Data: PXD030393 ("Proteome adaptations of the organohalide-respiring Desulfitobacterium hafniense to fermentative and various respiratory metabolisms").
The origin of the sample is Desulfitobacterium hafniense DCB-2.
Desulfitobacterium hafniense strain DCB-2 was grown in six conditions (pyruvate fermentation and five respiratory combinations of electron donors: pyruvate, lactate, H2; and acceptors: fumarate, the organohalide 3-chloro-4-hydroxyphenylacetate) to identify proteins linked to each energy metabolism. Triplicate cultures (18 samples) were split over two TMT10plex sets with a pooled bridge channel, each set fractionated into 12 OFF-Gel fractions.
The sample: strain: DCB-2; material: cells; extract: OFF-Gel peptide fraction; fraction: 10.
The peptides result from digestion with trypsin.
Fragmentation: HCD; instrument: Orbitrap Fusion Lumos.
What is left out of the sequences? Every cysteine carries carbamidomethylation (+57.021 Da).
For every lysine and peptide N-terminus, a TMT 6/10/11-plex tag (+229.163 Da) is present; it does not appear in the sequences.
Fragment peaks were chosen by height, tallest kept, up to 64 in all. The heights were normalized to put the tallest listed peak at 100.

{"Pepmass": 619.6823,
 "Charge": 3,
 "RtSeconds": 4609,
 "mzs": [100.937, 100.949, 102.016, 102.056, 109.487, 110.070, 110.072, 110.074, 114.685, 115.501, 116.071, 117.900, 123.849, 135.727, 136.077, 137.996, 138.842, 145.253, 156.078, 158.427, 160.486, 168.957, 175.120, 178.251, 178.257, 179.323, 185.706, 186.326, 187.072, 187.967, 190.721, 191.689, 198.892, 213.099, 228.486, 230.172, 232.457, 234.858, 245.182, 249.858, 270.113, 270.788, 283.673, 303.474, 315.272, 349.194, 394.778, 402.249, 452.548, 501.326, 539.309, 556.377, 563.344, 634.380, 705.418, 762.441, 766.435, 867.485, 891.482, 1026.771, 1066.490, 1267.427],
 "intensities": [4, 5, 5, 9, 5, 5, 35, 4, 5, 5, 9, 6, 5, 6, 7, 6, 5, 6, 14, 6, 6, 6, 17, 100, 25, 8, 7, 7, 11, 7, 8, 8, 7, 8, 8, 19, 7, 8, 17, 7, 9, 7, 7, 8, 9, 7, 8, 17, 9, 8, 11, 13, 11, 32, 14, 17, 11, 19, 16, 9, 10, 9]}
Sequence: GLYAAGEVTGGIHGAVR (secure, 99%)
Molecular formula: C79[13C]4H134N23[15N]O24 | Calculated mass: 1856.0107 Da | Precursor mass error: +7.7 ppm | Intensity explained: 33% | Bonds covered: 10 of 16 | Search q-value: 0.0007 | Protein match: Flavocytochrome c (Dhaf_3768, B8FRM4) | Taxon: Desulfitobacterium hafniense | Observed mass: 1856.025 Da
Peak labels: 102.056 -> immonium E, 110.072 -> immonium H, 136.077 -> immonium Y, 175.120 -> y1, 230.172 -> intact tag, 402.249 -> y4, 539.309 -> y5, 563.344 -> b3, 634.380 -> b4, 705.418 -> b5, 762.441 -> b6, 766.435 -> y8, 867.485 -> y9, 891.482 -> b7